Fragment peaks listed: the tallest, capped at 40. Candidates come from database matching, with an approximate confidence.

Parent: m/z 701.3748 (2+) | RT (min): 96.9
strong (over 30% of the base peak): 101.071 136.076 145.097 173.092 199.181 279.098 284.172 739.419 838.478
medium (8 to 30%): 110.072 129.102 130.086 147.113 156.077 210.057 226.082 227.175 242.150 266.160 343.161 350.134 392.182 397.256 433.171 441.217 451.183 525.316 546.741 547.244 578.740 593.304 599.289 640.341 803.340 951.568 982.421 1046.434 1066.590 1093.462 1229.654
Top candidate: TAYDLVVDQIHK
Probability: 99%
Mass error: +3.6 ppm
Backbone bonds with an ion: 9 of 11
Protein match: Peptidase M16 N-terminal domain-containing protein (ucr-2.2, Q22370)
Protein positions: 150-161
Protein's organism: Caenorhabditis elegans
Precursor neutral mass: 1400.735 Da
Residues whose order the peaks leave open: T1-A2
Interpreted peaks: Q immonium at 101.07, H immonium at 110.07, y1-H2O at 129.10, y1-NH3 at 130.09, Y immonium at 136.08, a2 at 145.10, y1 at 147.11, b2 at 173.09, internal-QI at 242.15, y2-H2O at 266.16, internal-YD at 279.10, y2 at 284.17, internal-VDQ at 343.16, internal-AYD at 350.13, internal-YDL at 392.18, y3 at 397.26, b4-H2O at 433.17, b4 at 451.18, y4 at 525.32, y5 at 640.34, y7 at 838.48, y8 at 951.57, y9 at 1066.59, y10 at 1229.65
Probable second peptide in the scan: IIQNEGM[+15.9949]SAM[+15.9949]FK, charge 2, m/z 700.83; its peaks: b2 at 227.18, y3 at 441.22, y5 at 599.29, y7 at 803.34, y9 at 1046.43

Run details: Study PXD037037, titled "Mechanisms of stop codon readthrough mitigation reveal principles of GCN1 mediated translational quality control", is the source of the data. The study's record names Caenorhabditis elegans and Homo sapiens. Cleavage enzyme: trypsin. Measured on Q Exactive HF (HCD).